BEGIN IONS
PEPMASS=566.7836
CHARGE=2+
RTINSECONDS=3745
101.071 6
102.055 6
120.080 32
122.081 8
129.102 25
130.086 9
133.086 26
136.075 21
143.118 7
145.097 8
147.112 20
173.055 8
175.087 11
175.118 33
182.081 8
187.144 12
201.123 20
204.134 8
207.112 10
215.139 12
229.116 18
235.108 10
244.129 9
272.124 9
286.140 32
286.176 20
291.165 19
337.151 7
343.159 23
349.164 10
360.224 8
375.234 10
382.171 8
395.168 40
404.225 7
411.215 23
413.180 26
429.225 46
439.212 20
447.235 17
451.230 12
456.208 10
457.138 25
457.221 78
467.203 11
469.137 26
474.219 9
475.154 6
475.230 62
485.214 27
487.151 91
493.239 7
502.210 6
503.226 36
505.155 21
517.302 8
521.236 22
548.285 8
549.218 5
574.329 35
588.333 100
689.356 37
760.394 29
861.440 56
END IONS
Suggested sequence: DGVTADGITQR, 99%
Elemental formula: C45H77N15O19; Monoisotopic mass: 1131.5520 Da; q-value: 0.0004; Protein: Secretin GspD (epsD, P45779); Order not shown by the fragments: D1-G2, G7-I8, T9-Q10
Assignments: y8 at 861.44, y6 at 689.36, y5 at 574.33, y1 at 175.12, y7 at 760.39, b3 at 272.12, a3 at 244.13, b2 at 173.06, y3 at 404.23, immonium Q at 101.07

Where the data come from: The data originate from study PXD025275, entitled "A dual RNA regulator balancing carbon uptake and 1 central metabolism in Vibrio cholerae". Source species: Vibrio cholerae O1 biovar El Tor str. N16961. Sample details: material: cell lysate immunoprecipitate; genotype: wild type with SPA-tagged vcdP over-expression plasmid; treatment: anti-FLAG pull-down; medium: LB; time: mid-log phase. The peptides come from proteins digested with trypsin. The mass spectrometer used was Q Exactive Plus, with HCD as the fragmentation method.